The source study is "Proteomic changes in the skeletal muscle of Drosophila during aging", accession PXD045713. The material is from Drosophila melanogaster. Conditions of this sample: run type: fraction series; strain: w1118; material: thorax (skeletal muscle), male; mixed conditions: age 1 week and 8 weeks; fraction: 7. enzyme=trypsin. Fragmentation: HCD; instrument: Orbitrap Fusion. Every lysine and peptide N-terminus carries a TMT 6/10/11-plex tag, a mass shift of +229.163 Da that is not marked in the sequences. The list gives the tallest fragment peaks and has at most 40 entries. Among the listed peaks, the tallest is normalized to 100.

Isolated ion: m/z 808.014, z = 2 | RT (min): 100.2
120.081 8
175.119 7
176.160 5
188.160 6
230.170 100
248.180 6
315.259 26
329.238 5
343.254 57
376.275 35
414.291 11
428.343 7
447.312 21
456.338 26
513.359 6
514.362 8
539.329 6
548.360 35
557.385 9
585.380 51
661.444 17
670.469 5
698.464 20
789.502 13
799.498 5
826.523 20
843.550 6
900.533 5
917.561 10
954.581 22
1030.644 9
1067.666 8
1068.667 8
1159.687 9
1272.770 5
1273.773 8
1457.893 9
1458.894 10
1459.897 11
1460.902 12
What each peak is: y1 +K at 376.275, y2 +A at 447.312, y3 +T at 548.360, y4 +I at 661.444, y5 +Q at 789.502, y6 +Q at 917.561, y7 +L at 1030.644, y8 +E at 1159.687, y9 +I at 1272.770, b1 +L at 343.254, b2 +I at 456.338, b3 +E at 585.380, b4 +L at 698.464, b5 +Q at 826.523, b6 +Q at 954.581, b7 +I at 1067.666, y6-NH3 at 900.533, a1 at 315.259, a2 at 428.343, a3 at 557.385, a4 at 670.469, precursor-NH3++ at 799.498, intact tag at 230.170, b7 M+1 at 1068.667, y9 M+1 at 1273.773
Rank 1: LIELQQITAK 0.99
PTMs: only the fixed ones; Formula: C68[13C]8H133N15[15N]2O20; Intensity explained: 82%; Backbone bonds with an ion: 9 of 9; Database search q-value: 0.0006; From protein: ubiquitinyl hydrolase 1 (Otud6, Q8MRW3); Organism: Drosophila melanogaster; Precursor neutral mass: 1614.013 Da